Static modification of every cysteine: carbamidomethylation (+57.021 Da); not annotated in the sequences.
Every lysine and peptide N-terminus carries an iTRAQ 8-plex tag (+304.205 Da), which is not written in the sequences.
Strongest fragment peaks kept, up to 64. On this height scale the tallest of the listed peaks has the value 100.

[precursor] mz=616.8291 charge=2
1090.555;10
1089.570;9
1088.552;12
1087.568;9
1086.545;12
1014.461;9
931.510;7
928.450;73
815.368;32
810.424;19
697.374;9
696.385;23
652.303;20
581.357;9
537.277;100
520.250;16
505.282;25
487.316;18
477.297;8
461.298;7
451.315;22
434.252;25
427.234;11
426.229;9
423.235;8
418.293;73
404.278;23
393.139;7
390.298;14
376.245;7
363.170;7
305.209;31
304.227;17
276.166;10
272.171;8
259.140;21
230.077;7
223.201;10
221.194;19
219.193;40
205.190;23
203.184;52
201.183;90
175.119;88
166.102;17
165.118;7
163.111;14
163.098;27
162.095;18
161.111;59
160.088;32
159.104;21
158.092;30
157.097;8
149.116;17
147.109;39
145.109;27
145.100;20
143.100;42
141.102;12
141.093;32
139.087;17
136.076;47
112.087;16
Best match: LYDNFTR
Confidence: confident, 99%
Calculated mass: 1231.6504 Da
Intensity explained: 34%
Bond coverage: 6 of 6
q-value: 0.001
From protein: Iron transport system substrate-binding protein (MAE_56680, B0JHS8)
Position in protein: 52-58
Observed mass: 1231.644 Da
Order not fixed by the main ion series: none
Peak identities: 175.119 (y1); 276.166 (y2); 423.235 (y3); 537.277 (y4); 652.303 (y5); 815.368 (y6); 418.293 (b1); 581.357 (b2); 696.385 (b3); 810.424 (b4); 158.092 (y1-NH3); 259.140 (y2-NH3); 520.250 (y4-NH3); 390.298 (a1); 393.139 (int YDN); 112.087 (immonium R-NH3); 136.076 (immonium Y)

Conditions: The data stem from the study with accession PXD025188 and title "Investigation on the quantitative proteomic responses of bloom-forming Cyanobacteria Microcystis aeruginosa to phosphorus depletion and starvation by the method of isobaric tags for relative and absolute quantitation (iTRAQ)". Origin (species): Microcystis aeruginosa. The sample: strain: FACHB-905; material: cells; medium: BG-11 with varied phosphorus; time: 7 days; mixed conditions: phosphorus 5.4 mg/L (2 replicates), 0.054 mg/L (3 replicates), 0 mg/L (3 replicates); fraction: SCX fraction 7. The digestion used trypsin. How were the spectra acquired? On Q Exactive HF, using HCD.